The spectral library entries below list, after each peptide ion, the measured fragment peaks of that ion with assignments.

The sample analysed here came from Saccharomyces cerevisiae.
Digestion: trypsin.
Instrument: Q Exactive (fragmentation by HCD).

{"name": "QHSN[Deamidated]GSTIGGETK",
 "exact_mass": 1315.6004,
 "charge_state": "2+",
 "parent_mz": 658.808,
 "peaks": [[110.072, 33, "imm(H)"], [129.103, 73, "y1-H2O"], [130.086, 29, "y1-NH3"], [147.113, 97, "y1"], [220.119, 71], [221.104, 133], [225.099, 11, "int HS"], [230.150, 39, "y2-H2O"], [248.115, 173, "b2-H2O"], [248.160, 196, "y2"], [249.098, 399, "b2-NH3"], [266.125, 109, "b2"], [308.136, 13], [335.146, 22, "b3-H2O"], [336.130, 85, "b3-NH3"], [345.141, 12, "int GGET"], [353.159, 15, "b3"], [359.194, 19, "y3-H2O"], [377.204, 20, "y3"], [433.148, 18], [434.224, 51, "y4"], [450.174, 50, "b4-H2O"], [451.159, 73, "b4-NH3"], [473.239, 13, "y5-H2O"], [491.247, 227, "y5"], [508.179, 45, "b5-NH3"], [512.240, 11], [526.227, 14, "b11-H2O++"], [577.197, 29], [585.770, 30, "y12-H2O++"], [594.779, 117, "y12++"], [595.207, 15, "b6-NH3"], [595.288, 52], [596.220, 11], [599.771, 19], [604.329, 63, "y6"], [631.794, 20], [632.286, 51], [640.798, 127], [641.291, 318], [649.803, 853, "precursor-H2O++"], [650.299, 999, "precursor-NH3++"], [677.270, 14], [678.249, 60], [696.259, 14, "b7-NH3"], [705.380, 72, "y7"], [790.343, 12], [791.336, 36], [792.424, 29], [808.358, 24, "b8-H2O"], [809.345, 25, "b8-NH3"], [849.433, 165, "y9"], [866.361, 12, "b9-NH3"], [923.393, 11, "b10-NH3"], [947.437, 11, "y10-NH3"], [964.459, 105, "y10"], [1033.476, 44, "y11-H2O"], [1034.448, 25], [1051.488, 458, "y11"], [1053.442, 22], [1134.471, 12], [1135.472, 13], [1152.480, 15], [1153.483, 16, "b12-NH3"]]}
Confidence in the match: very strong, 99%